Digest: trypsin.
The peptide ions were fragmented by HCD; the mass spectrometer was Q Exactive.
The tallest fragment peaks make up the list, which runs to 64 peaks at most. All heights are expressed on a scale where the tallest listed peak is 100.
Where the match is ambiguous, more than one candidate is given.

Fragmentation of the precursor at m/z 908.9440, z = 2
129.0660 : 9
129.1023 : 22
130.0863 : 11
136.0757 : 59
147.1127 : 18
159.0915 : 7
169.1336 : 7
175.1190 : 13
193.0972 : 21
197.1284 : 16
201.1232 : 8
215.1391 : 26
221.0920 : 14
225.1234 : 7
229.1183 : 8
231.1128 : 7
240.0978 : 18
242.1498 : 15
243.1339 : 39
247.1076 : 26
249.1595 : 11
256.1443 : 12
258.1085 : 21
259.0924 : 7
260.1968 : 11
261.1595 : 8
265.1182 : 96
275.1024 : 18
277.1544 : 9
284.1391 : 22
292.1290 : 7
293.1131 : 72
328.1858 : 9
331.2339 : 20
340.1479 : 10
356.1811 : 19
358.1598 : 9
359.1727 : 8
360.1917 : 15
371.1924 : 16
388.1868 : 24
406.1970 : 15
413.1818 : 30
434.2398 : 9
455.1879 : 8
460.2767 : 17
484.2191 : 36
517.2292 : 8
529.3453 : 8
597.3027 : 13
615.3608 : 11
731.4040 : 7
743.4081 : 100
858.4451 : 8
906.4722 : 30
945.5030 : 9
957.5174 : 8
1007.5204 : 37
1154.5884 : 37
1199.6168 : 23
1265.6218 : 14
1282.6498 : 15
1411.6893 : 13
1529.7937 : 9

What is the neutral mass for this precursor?
1815.873 Da, from (m/z − 1.00728) × 2.

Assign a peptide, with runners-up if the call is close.
EYLEQFTYPWEALK (99%)

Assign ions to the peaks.
129.1023 y1-H2O | 130.0863 y1-NH3 | 136.0757 immonium Y | 147.1127 y1 | 159.0915 immonium W | 215.1391 LE-CO internal | 225.1234 LE-H2O internal | 240.0978 EQ-H2O internal | 243.1339 LE internal | 249.1595 YL-CO internal | 256.1443 PW-CO internal | 258.1085 EQ internal | 260.1968 y2 | 265.1182 a2 | 275.1024 b2-H2O | 277.1544 YL internal | 284.1391 PW internal | 293.1131 b2 | 331.2339 y3 | 371.1924 LEQ internal | 388.1868 b3-H2O | 406.1970 b3 | 413.1818 PWE internal | 460.2767 y4 | 484.2191 PWEA internal | 517.2292 b4-H2O | 597.3027 PWEAL internal | 743.4081 y6 | 906.4722 y7 | 1007.5204 y8 | 1154.5884 y9 | 1265.6218 y10-NH3 | 1282.6498 y10 | 1411.6893 y11
Likely co-fragmented peptide: GYAGLLQEEIIDM[Oxidation]EAKDVSDIIQR, charge 3, m/z 908.13; its peaks: 175.1190 y1 | 221.0920 b2 | 292.1290 b3 | 529.3453 y4 | 731.4040 y6 | 945.5030 y8